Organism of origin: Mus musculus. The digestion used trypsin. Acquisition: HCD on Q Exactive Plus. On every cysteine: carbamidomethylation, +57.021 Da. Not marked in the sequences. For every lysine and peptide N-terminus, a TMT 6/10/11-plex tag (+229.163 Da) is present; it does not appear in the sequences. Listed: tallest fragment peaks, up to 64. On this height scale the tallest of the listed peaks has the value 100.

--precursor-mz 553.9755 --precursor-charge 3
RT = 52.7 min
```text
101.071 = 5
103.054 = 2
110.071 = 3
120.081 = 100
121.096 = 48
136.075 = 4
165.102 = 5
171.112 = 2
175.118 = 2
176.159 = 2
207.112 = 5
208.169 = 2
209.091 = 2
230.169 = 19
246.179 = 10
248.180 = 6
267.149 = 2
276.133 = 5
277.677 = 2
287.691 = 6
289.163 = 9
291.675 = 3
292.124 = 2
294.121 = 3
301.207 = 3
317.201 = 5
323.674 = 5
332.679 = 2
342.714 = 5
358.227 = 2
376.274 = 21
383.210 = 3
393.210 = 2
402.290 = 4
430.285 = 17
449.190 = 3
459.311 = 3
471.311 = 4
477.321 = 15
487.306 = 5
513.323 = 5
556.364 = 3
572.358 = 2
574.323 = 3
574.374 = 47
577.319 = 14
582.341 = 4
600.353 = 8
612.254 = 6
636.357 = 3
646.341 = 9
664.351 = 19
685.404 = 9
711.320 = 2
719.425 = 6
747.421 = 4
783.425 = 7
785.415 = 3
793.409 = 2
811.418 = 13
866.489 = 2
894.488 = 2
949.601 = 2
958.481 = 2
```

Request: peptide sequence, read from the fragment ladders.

Charge 3+ and m/z 553.9755 put the neutral mass of the precursor at 1658.905 Da.

Reading from the C-terminal end, the y series starts at water plus a proton (19.018):
y1 376.274: +357.256 = K(+229.16)
y2 477.321: +101.047 = T
y3 574.374: +97.053 = P
Taking the last y ion from MH+ leaves 1085.54 = a gap that this step does not resolve

From a start of one proton (1.007), the b ions read from the N-terminal end:
b1 317.201: +316.194 = S with the terminal +229.16
b2 430.285: +113.084 = L/I
b3 577.319: +147.034 = M(+15.99)
b4 664.351: +87.032 = S
b5 811.418: +147.067 = F
b6 958.481: +147.063 = F

The complement of y 574.374 lies 128.06 from b 958.481: Q

We match the spectrum to SIM(ox)SFFQPTK, calculated mass 1658.911 Da. The ladders do not distinguish L from I.

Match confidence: confident, 99%
Peaks accounted for: Imm-F (120.08), y_3 (574.37), y_1 (376.27), cleaved tag (230.17), b_4 (664.35), b_2 (430.29), y_2 (477.32), b_3 (577.32), b_5 (811.42), y_4-17 (685.40), b_4-18 (646.34), b_4-64 (600.35), a_5 (783.43), y_3^2+ (287.69), b_1 (317.20), int FQ (276.13), y_4-18^2+ (342.71), b_3-64 (513.32), Imm-Q (101.07), b_5-64 (747.42), a_2 (402.29), y_3-18 (556.36), y_2-18 (459.31), a_4 (636.36), b_6 (958.48), b_6-64 (894.49), b_5-18 (793.41)